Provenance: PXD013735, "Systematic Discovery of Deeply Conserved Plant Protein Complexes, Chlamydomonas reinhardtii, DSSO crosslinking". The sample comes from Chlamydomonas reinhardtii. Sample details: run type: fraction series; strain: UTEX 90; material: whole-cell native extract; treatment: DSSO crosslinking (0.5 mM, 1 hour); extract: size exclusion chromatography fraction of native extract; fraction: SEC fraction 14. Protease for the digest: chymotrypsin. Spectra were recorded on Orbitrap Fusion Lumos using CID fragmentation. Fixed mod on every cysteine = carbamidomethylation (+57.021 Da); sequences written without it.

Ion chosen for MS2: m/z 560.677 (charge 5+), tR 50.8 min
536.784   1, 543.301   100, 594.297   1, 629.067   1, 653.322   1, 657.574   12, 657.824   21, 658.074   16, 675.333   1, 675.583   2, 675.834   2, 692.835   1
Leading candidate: TADAAAACKRPAAEVEDAKTM[Oxidation]IAVHW
ID confidence: 60%
Interpreted peaks: 536.784 (y9(2+)), 594.297 (y10(2+)), 692.835 (b14(2+))